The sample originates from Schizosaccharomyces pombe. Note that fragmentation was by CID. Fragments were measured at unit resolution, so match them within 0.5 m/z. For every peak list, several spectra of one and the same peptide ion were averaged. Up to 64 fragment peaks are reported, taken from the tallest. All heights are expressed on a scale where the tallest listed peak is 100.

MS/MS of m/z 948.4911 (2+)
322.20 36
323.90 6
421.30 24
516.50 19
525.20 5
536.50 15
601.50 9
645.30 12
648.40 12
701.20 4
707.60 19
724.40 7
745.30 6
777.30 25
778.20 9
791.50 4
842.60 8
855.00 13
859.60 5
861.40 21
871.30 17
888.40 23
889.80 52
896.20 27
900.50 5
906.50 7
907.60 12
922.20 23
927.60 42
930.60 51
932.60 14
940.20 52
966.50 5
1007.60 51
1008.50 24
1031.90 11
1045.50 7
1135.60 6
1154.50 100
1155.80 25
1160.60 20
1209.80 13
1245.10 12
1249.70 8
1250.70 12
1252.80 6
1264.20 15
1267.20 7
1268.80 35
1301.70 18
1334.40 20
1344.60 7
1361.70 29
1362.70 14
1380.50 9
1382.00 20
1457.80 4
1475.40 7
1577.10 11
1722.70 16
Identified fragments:
322.20	y2
421.30	y3
516.50	b5
601.50	a6
648.40	y5
724.40	b7-H2O
777.30	y6
778.20	y6 isotope
871.30	b8-H2O
888.40	y7-H2O
906.50	y7
1007.60	y8
1008.50	y8 isotope
1154.50	y9
1249.70	y10-H2O
1250.70	y10-NH3
1344.60	b12-NH3
1361.70	b12
1362.70	b12 isotope
1457.80	b13-H2O
Shortlist:
- LEGSEILFTEELNVFR	0.99
Modifications: none; Molecular formula: C86H134N20O28; Theoretical neutral mass: 1894.9676 Da; Share of listed intensity explained: 40%; Protein match: Multicopy suppressor of chk1 protein 1 (msc1, Q9UT79); Protein's organism: Schizosaccharomyces pombe